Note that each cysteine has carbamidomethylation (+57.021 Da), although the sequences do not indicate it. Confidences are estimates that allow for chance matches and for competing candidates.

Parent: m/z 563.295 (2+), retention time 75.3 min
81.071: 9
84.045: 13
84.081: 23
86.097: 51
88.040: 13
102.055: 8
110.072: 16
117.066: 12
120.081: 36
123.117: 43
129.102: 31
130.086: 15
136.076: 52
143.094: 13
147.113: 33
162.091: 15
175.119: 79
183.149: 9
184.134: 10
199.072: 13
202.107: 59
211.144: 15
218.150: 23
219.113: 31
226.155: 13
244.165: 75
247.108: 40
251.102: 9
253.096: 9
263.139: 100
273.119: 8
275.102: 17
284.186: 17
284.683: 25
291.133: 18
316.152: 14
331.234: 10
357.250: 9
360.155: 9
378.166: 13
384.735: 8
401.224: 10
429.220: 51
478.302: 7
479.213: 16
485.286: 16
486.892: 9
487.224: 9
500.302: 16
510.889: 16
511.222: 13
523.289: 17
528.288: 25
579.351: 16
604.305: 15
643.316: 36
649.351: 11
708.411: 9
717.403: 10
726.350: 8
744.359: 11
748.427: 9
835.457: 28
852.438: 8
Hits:
  [+26.0157]-TYSVEYLPK (confidence 85%)
Modifications: an acetaldehyde adduct on the N-terminus | Explained intensity: 39% | Cleavages seen: 6 of 8 | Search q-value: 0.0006 | Protein: Filamin-B (Flnb, Q80X90) | Residues: 314-322 | Organism: Mus musculus | Residues the ladder does not order: T1-Y2, E5-Y6
Explained peaks:
81.071: 9 [?]
84.045: 13 [immonium E-H2O]
84.081: 23 [immonium K-NH3]
86.097: 51 [immonium L/I]
88.040: 13 [?]
102.055: 8 [immonium E]
110.072: 16 [?]
117.066: 12 [?]
120.081: 36 [?]
123.117: 43 [?]
129.102: 31 [y1-H2O]
130.086: 15 [y1-NH3]
136.076: 52 [immonium Y]
143.094: 13 [?]
147.113: 33 [y1]
162.091: 15 [?]
175.119: 79 [?]
183.149: 9 [?]
184.134: 10 [?]
199.072: 13 [?]
202.107: 59 [?]
211.144: 15 [?]
218.150: 23 [?]
219.113: 31 [?]
226.155: 13 [y2-H2O]
244.165: 75 [y2]
247.108: 40 [?]
251.102: 9 [?]
253.096: 9 [?]
263.139: 100 [a2]
273.119: 8 [?]
275.102: 17 [?]
284.186: 17 [?]
284.683: 25 [?]
291.133: 18 [b2]
316.152: 14 [int(SVE)]
331.234: 10 [?]
357.250: 9 [y3]
360.155: 9 [b3-H2O]
378.166: 13 [b3]
384.735: 8 [?]
401.224: 10 [?]
429.220: 51 [?]
478.302: 7 [?]
479.213: 16 [int(YSVE)]
485.286: 16 [?]
486.892: 9 [?]
487.224: 9 [?]
500.302: 16 [?]
510.889: 16 [?]
511.222: 13 [?]
523.289: 17 [?]
528.288: 25 [?]
579.351: 16 [?]
604.305: 15 [?]
643.316: 36 [?]
649.351: 11 [y5]
708.411: 9 [?]
717.403: 10 [?]
726.350: 8 [?]
744.359: 11 [?]
748.427: 9 [y6]
835.457: 28 [y7]
852.438: 8 [?]

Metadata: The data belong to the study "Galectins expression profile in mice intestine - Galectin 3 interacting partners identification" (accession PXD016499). Sample: Mus musculus. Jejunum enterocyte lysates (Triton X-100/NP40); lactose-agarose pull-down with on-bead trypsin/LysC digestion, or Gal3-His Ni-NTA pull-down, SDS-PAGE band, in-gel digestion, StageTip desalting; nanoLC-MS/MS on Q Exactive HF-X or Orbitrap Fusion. Recorded for this sample: strain: C57BL/6; material: jejunum enterocytes. Proteolytic enzyme: trypsin. Dissociation method: HCD.